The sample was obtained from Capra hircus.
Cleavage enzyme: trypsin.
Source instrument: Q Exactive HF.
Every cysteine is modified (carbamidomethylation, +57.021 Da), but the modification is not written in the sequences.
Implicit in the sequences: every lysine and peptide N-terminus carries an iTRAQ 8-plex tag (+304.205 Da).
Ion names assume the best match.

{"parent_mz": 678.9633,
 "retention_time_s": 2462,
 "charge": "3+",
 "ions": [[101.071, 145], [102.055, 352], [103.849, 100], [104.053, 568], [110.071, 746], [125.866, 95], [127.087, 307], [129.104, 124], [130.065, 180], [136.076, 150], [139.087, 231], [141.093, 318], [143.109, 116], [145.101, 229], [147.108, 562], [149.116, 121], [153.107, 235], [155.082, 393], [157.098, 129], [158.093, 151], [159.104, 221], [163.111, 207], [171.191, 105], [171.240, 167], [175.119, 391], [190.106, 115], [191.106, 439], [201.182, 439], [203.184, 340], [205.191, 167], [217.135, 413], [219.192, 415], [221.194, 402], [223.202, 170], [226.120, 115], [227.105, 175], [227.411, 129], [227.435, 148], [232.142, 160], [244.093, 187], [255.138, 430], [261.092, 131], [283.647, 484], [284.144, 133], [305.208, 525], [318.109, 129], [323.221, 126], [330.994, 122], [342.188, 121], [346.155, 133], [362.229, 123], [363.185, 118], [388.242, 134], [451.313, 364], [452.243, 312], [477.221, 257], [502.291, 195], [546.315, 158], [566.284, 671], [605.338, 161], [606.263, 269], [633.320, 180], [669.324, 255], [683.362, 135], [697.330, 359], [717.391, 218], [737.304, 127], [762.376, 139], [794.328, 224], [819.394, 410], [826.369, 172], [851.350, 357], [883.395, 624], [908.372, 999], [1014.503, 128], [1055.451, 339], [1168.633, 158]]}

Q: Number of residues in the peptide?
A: 17 residues long.

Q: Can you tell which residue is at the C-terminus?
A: Residue: arginine (R).

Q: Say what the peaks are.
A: y1 +R 175.119; y2 +G 232.142; y3 +M 363.185; y4 +N 477.221; y5 +E 606.263; y6 +M 737.304; y7 +G 794.328; y8 +G 851.350; y9 +G 908.372; y10 +F 1055.451; b1 +M(ox) 452.243; b3 +GG 566.284; b4 +M 697.330; b5 +E 826.369; b6 +G 883.395; y1-NH3 158.093; y3-NH3 346.155; b3-CH4SO 502.291; b5-CH4SO 762.376; b6-CH4SO 819.394; GME internal 318.109; E immonium 102.055; M immonium 104.053

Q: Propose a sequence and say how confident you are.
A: M(ox)GGMEGPFGGGMENMGR (99%)